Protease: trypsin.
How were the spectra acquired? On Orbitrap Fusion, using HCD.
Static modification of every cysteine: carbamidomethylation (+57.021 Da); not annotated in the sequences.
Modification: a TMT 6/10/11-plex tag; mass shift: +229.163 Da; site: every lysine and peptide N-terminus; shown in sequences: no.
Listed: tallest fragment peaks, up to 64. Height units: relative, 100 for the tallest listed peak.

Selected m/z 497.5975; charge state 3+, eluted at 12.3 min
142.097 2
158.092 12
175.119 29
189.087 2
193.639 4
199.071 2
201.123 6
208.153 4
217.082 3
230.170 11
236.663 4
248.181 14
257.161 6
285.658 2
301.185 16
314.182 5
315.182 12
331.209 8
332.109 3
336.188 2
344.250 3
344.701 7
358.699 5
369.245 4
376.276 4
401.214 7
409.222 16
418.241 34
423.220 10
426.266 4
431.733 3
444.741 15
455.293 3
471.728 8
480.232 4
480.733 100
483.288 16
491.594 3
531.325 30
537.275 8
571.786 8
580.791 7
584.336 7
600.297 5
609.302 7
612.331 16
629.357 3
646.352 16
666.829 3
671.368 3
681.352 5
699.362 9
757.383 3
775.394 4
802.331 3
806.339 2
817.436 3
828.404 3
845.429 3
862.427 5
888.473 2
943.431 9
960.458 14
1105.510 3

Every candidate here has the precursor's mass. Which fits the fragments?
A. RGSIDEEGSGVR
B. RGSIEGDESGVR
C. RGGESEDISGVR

C fits best. Matches (b and y ions) = 8 for A, 8 for B and 19 for C.

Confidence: 0.99
Matched peaks:
ion	m/z
y1-NH3	158.092
y1	175.119
ES-CO internal	189.087
b1 2+	193.639
ES-H2O internal	199.071
IS internal	201.123
ES internal	217.082
intact tag	230.170
y2-NH3	257.161
y3-NH3	314.182
b4 2+	315.182
y3	331.209
SED internal	332.109
b5 2+	358.699
y4-NH3	401.214
y4	418.241
b6 2+	423.220
b2-NH3	426.266
b7-H2O 2+	471.728
b7 2+	480.733
b3-NH3	483.288
precursor-H2O 3+	491.594
y5	531.325
b8 2+	537.275
b9-H2O 2+	571.786
b9 2+	580.791
b10-H2O 2+	600.297
b10 2+	609.302
b4-NH3	612.331
b4	629.357
y6	646.352
b5-NH3	699.362
y7-H2O	757.383
y7	775.394
a6	817.436
b6-NH3	828.404
b6	845.429
y8	862.427
b7-NH3	943.431
b7	960.458
y11	1105.510